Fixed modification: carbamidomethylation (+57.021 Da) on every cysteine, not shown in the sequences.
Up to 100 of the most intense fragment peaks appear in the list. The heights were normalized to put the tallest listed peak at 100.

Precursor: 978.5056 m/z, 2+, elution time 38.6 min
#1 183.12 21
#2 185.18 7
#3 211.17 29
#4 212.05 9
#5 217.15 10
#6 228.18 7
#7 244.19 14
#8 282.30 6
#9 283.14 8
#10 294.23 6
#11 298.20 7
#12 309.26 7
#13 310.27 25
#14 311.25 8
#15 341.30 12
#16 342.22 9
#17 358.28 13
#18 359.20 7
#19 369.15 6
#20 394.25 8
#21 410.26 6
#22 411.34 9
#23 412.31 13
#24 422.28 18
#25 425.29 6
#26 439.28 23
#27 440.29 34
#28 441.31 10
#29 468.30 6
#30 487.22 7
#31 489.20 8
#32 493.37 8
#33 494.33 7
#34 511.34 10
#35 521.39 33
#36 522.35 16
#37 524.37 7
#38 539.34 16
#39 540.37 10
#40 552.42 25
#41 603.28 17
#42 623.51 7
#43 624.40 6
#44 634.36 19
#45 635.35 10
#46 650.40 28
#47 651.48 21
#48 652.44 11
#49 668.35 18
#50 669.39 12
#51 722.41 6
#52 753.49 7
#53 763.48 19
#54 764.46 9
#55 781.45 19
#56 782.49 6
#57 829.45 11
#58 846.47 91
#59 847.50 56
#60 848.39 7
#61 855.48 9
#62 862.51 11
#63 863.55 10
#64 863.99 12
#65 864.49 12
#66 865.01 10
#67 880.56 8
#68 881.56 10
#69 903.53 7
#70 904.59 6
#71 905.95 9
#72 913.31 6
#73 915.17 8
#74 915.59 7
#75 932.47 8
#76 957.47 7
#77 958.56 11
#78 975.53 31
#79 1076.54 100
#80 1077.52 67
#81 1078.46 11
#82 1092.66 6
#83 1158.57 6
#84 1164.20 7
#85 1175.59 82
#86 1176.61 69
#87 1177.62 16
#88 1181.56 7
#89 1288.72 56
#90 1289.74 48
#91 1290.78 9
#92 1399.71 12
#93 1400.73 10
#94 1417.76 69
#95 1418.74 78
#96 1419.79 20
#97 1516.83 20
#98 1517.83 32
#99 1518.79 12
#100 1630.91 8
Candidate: AGTPLVEIVTEPDFENPK, very strong
Chemical formula: C88H138N20O30
Theoretical neutral mass: 1954.9888 Da
Share of listed intensity explained: 62%
Bonds covered: 12 of 17
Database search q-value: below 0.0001
From protein: Aspartyl/glutamyl-tRNA(Asn/Gln) amidotransferase subunit B (gatB, A9A1C9)
Protein positions: 148-165
Taxon: Nitrosopumilus maritimus
Order taken from the database: A1-T3, P4-L5, P12-D13, P17-K18
What each peak is:
y9	1076.54
y7	846.47
y10	1175.59
y12	1417.76
y10 isotope	1176.61
y9 isotope	1077.52
y7 isotope	847.50
y11	1288.72
y11 isotope	1289.74
b5	440.29
b6-H2O	521.39
y8	975.53
b7-H2O	650.40
y13	1516.83
y5	634.36
b8-H2O	763.48
b8	781.45
b5-H2O	422.28
b7	668.35
b6-H2O isotope	522.35
b6	539.34
y2	244.19
y3	358.28
a5	412.31
y3-NH3	341.30
y15++	863.99
y12-H2O	1399.71
b9-H2O	862.51
y7-NH3	829.45
y8-NH3	958.56
y5 isotope	635.35
b5 isotope	441.31
a6	511.34
b8-H2O isotope	764.46
b9	880.56
a8	753.49
y8-H2O	957.47
b4-H2O	309.26
y4	487.22
b11-H2O	1092.66
b8 isotope	782.49
y10-NH3	1158.57

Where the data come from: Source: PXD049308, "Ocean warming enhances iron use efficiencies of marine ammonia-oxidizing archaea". Derived from Nitrosopumilus maritimus SCM1. Conditions of this sample: strain: SCM1; material: whole cells; medium: trace metal clean medium with 1 mM ammonia. The digestion used trypsin. Tandem mass spectra were obtained on Orbitrap Fusion. Low-resolution MS/MS; allow 0.5 m/z on fragment masses.